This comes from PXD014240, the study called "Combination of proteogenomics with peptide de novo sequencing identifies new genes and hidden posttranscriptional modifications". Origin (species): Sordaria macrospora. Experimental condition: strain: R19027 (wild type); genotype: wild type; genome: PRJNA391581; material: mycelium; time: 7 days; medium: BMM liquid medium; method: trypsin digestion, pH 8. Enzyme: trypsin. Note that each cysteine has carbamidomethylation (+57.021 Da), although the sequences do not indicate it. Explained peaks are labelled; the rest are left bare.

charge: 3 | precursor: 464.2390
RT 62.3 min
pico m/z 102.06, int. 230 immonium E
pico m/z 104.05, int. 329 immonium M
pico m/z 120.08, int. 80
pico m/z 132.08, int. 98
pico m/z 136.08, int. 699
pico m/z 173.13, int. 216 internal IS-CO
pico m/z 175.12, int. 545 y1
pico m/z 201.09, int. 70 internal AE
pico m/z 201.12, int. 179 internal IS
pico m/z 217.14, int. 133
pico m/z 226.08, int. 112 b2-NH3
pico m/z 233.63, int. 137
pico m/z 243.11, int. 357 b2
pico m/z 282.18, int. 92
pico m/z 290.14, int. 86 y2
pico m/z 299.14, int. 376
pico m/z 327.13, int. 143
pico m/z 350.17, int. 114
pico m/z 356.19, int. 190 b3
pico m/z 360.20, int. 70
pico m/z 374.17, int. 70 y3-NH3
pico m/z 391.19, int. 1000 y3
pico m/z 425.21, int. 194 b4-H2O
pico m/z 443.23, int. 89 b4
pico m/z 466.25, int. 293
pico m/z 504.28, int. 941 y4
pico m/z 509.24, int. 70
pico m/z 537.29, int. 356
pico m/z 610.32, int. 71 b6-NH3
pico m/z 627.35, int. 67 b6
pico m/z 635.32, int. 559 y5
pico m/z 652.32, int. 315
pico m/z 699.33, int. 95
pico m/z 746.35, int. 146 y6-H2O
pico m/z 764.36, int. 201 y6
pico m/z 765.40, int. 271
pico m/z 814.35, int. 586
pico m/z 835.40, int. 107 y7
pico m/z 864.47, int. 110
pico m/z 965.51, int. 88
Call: NQISLAEMITDR, probability 0.99
Modified residues: none; Calculated mass: 1389.6922 Da; Error: +2.1 ppm; Bonds covered: 10 of 11; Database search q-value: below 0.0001; Species: Sordaria macrospora; Measured neutral mass: 1389.695 Da; Order not fixed by the main ion series: N1-Q2